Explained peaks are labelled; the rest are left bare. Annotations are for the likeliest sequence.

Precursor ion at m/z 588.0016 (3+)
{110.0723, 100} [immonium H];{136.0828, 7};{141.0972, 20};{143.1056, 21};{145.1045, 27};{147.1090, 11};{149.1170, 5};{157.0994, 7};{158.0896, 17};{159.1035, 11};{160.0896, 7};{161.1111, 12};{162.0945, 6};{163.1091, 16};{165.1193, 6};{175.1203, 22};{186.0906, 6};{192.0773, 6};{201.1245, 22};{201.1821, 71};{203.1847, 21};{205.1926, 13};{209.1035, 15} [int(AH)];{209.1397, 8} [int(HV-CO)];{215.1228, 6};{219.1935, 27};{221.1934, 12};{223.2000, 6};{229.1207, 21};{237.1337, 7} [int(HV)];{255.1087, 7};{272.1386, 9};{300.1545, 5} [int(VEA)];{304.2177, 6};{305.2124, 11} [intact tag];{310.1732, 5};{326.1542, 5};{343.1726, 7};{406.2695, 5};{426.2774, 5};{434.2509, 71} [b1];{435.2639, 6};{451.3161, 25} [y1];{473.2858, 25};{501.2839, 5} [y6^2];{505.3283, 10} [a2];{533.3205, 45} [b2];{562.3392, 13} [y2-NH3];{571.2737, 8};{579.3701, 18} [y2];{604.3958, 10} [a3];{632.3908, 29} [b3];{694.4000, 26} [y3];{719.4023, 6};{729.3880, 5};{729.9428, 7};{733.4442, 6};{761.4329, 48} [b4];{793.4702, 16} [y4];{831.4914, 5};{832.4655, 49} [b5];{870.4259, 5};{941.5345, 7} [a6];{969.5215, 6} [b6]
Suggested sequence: [+304.2054]-EVVEAHVDQK[+304.2054]
Confidence: 99%
Modifications: an iTRAQ 8-plex tag on the N-terminus and an iTRAQ 8-plex tag on K10; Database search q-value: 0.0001; Protein: Glutamine amidotransferase-like class 1 domain-containing protein 3, mitochondrial (GATD3, P0DPI2)

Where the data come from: Biological source: Homo sapiens. Protein cleavage by trypsin. These spectra were measured on TripleTOF 5600.